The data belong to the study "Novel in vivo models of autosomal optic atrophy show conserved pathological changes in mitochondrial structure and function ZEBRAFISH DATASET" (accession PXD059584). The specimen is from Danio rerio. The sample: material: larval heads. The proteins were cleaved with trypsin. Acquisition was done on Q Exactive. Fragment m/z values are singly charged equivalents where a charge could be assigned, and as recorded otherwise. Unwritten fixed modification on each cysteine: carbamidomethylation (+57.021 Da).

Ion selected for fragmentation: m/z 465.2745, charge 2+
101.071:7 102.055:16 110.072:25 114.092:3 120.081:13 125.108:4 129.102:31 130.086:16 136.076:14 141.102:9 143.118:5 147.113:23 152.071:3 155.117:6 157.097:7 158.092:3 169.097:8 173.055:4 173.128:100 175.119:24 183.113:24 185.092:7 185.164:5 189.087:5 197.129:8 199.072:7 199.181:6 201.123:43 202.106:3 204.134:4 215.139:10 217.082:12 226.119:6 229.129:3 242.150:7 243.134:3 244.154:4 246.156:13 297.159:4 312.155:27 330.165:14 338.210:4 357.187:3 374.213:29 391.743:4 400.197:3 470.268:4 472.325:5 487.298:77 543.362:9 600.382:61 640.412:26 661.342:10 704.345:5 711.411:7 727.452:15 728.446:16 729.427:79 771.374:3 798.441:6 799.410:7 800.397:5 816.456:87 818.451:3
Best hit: LSEILQAR (secure)
Molecular formula: C40H72N12O13; Precursor error: +0.3 ppm; Explained intensity: 67%; Cleavages seen: 7 of 7; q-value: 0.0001; Species: Danio rerio; Residues whose order the peaks leave open: none
Fragment annotation: 175.119 (y1), 246.156 (y2), 374.213 (y3), 487.298 (y4), 244.154 (y4²⁺), 600.382 (y5), 729.427 (y6), 816.456 (y7), 201.123 (b2), 330.165 (b3), 158.092 (y1-NH3), 229.129 (y2-NH3), 357.187 (y3-NH3), 470.268 (y4-NH3), 711.411 (y6-H2O), 798.441 (y7-H2O), 183.113 (b2-H2O), 312.155 (b3-H2O), 173.128 (a2), 189.087 (int. SE-CO), 199.072 (int. SE-H2O), 215.139 (int. EI-CO), 217.082 (int. SE), 242.150 (int. LQ), 243.134 (int. EI), 101.071 (immonium Q), 102.055 (immonium E)